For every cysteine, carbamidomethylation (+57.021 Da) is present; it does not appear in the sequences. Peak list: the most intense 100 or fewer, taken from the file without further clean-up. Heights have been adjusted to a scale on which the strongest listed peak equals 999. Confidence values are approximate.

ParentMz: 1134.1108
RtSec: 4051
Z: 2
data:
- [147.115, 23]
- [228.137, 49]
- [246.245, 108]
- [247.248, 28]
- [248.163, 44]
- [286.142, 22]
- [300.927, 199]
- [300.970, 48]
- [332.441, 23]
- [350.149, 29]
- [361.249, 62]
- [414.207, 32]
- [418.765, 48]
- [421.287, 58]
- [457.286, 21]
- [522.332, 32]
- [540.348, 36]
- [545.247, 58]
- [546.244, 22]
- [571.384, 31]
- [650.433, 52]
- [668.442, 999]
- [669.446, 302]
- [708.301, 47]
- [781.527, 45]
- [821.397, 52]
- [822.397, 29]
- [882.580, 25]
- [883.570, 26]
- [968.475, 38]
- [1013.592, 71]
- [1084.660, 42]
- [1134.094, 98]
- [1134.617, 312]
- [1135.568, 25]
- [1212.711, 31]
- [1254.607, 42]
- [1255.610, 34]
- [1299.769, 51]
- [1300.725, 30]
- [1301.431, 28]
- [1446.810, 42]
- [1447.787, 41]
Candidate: ADVQMYLFSQAMTIPPLITK
Match confidence: 0.99
Alternative assignments: none in contention
Modified residues: none; Formula: C104H167N23O29S2; Precursor error: +14.5 ppm; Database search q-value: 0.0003; From protein: YceG family protein (RAK27_13150, A0AAW9JY96); Organism: Carnobacterium maltaromaticum; Order not fixed by the main ion series: A1-V3, P16-L17
Peak assignments: y1 at 147.12; int VQ at 228.14; y2 at 248.16; b3 at 286.14; y3 at 361.25; b4 at 414.21; int IPPL at 421.29; int PPLIT at 522.33; b5 at 545.25; y5 at 571.38; y6-H2O at 650.43; y6 at 668.44; y6 13C at 669.45; b6 at 708.30; y7 at 781.53; b7 at 821.40; b7 13C at 822.40; y8 at 882.58; b8 at 968.48; y9 at 1013.59; y10 at 1084.66; y11 at 1212.71; b11 at 1254.61; b11 13C at 1255.61; y12 at 1299.77; y13 at 1446.81

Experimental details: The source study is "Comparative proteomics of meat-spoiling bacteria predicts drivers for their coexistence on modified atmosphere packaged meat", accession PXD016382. Sample conditions: material: bacterial cells; medium: meat simulation medium; time: exponential growth phase. The proteins underwent trypsin digestion. Acquisition: HCD on Q Exactive HF-X.